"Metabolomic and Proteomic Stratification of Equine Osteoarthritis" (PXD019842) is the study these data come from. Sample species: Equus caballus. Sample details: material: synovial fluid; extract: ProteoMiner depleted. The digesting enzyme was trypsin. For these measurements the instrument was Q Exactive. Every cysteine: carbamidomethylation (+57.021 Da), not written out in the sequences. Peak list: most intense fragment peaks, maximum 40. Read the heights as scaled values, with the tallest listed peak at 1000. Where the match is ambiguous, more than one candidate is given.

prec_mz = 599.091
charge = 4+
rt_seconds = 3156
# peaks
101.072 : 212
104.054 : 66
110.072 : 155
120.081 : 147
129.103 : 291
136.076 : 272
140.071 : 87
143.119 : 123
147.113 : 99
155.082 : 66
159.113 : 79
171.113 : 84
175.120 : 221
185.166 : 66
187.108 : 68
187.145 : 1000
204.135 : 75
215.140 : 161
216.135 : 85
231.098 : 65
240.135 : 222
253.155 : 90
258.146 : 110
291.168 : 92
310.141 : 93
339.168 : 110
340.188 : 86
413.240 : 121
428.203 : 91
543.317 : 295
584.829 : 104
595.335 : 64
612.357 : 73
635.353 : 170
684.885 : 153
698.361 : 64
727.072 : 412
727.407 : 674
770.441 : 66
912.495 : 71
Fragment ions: y1 175.12 | y5 612.36 | y7^2 413.24 | y10^2 584.83 | y11^2 635.35 | y12^2 684.89 | y20^3 727.07 | b2 215.14 | b7 727.41 | b9 912.50 | y5-NH3 595.34 | a2 187.15 | GI-CO internal 143.12 | VS-CO internal 159.11 | GI internal 171.11 | VS internal 187.11 | Imm-Q 101.07
Best hit: TLTSRPAQGIVTTLENVSPPRR
Probability correct: 90%
Runners-up: -
Modifications: none; Theoretical neutral mass: 2392.3187 Da; Share of listed intensity explained: 58%; Backbone bonds with an ion: 9 of 21; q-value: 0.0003; Taxon: Equus caballus; Peptide ends: one end was not made by the enzyme; Order taken from the database: T1-L2, T3-A7, Q8-G9, T13-E15, N16-V17, S18-R21